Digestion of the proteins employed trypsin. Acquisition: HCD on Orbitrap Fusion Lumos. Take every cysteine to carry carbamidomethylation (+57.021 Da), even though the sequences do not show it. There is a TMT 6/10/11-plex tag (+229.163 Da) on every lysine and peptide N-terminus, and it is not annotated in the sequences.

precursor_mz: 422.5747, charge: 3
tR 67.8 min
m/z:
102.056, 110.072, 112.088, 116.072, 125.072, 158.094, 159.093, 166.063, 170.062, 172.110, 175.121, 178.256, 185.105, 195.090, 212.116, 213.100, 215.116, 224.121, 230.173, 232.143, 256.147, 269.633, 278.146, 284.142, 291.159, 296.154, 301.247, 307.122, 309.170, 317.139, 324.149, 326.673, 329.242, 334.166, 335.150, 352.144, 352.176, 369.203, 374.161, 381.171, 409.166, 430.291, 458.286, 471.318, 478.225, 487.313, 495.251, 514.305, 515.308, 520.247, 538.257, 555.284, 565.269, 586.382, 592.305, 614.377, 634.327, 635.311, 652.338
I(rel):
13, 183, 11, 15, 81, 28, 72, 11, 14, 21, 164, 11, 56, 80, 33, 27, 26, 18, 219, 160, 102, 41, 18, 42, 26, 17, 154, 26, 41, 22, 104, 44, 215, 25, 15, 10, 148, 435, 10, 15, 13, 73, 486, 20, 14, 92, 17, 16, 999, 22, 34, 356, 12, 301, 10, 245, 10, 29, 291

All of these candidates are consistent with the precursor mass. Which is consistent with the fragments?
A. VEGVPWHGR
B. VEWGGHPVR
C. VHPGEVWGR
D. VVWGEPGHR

A, sequence VEGVPWHGR. Looking at matched b and y ions, we get 12 for A, 3 for B, 4 for C and 5 for D.

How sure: almost certain
Peak annotations: 102.056 = imm(E); 110.072 = imm(H); 112.088 = imm(R-NH3); 158.094 = y1-NH3; 159.093 = imm(W); 175.121 = y1; 185.105 = y3²⁺; 195.090 = int(HG); 215.116 = y2-NH3; 230.173 = intact tag; 232.143 = y2; 256.147 = int(PW-CO); 269.633 = y4-NH3²⁺; 278.146 = y4²⁺; 284.142 = int(PW); 296.154 = int(WH-CO); 301.247 = a1; 324.149 = int(WH); 326.673 = y5²⁺; 329.242 = b1; 352.176 = y3-NH3; 369.203 = y3; 381.171 = int(WHG); 430.291 = a2; 458.286 = b2; 478.225 = int(PWHG); 487.313 = a3; 515.308 = b3; 538.257 = y4-NH3; 555.284 = y4; 586.382 = a4; 614.377 = b4; 635.311 = y5-NH3; 652.338 = y5